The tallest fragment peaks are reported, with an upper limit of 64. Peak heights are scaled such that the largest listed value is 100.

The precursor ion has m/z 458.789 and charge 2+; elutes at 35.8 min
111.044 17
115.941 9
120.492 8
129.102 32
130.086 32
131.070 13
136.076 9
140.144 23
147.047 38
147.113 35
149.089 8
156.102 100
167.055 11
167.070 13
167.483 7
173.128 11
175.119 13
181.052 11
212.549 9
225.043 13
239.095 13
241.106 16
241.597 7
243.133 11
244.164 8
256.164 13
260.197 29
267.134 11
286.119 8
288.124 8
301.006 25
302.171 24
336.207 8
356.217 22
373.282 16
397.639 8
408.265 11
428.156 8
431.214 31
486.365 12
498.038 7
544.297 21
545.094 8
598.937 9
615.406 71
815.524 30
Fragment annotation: 147.11 (y(1) +K); 260.20 (y(2) +L); 373.28 (y(3) +L); 486.37 (y(4) +I); 615.41 (y(5) +E); 815.52 (y(6) +K[+72.0211]); 408.27 (y(6)++); 302.17 (b(2) +TK[+72.0211]); 431.21 (b(3) +E); 544.30 (b(4) +I); 129.10 (y(1)-H2O); 130.09 (y(1)-NH3); 356.22 (EIL internal)
Matches:
  TK[+72.0211]EILLK (90%)
Mods: lactylation on K2
Molecular formula: C42H77N9O13
Calculated monoisotopic mass: 915.5641 Da
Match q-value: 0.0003
Protein: NADH dehydrogenase [ubiquinone] flavoprotein 1, mitochondrial (LOC113211014, A0A6J1SUR9)
Observed mass: 915.563 Da
Order taken from the database: none

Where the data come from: Taxon: Frankliniella sp. BIOUG14947-G11. Whole thrips ground in liquid nitrogen, urea lysis, TCA precipitation, trypsin digestion, anti-L-lactyllysine antibody immunoaffinity enrichment; nanoLC reversed-phase C18, 60 min gradient, Orbitrap data-dependent MS/MS (HCD). The sample: material: whole insect; extract: anti-lactyllysine immunoaffinity enrichment. Proteins were subjected to digestion with trypsin. Acquisition: HCD on Q Exactive HF.